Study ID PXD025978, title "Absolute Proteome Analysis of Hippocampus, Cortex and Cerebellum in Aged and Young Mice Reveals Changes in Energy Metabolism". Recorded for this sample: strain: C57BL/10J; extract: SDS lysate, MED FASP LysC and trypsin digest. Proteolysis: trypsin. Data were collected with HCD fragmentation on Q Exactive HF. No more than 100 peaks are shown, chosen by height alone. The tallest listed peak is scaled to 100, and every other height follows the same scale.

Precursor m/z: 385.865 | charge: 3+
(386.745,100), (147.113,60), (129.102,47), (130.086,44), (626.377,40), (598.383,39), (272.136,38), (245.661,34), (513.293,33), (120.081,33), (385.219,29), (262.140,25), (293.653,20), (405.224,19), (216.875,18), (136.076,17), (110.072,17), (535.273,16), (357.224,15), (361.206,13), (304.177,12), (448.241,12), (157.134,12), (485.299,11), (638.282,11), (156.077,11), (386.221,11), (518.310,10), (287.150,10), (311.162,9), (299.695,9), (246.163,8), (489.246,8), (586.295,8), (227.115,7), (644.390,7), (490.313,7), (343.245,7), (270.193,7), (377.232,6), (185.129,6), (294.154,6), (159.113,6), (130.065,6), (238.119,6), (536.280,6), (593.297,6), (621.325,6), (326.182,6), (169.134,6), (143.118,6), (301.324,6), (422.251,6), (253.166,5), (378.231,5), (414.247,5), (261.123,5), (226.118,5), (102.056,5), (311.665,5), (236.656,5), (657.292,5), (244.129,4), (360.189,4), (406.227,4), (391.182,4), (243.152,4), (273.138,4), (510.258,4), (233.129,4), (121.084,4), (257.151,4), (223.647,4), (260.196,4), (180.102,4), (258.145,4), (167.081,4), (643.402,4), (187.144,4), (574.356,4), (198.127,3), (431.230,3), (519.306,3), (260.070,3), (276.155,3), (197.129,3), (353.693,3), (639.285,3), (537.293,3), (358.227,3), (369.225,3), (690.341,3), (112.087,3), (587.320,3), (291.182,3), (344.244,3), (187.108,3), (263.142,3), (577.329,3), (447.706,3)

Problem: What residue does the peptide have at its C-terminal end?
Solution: K = lysine.

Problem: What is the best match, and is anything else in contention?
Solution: FRTICSSVDK
How sure: 99%

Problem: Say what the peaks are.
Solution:
112.09	immonium R-NH3
120.08	immonium F
121.08	immonium F 13C
129.10	y1-H2O
130.09	y1-NH3
147.11	y1
244.13	y2-H2O
262.14	y2
263.14	y2 13C
287.15	b2-NH3
304.18	b2
311.16	b5(2+)
311.67	b5(2+) 13C
361.21	y3
377.23	a3
405.22	b3
406.23	b3 13C
448.24	y4
490.31	a4
518.31	b4
535.27	y5
536.28	y5 13C
638.28	y6
639.29	y6 13C
690.34	b6-H2O

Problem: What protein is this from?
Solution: Histidine--tRNA ligase, cytoplasmic (Hars1, Q61035), residues 231 to 240.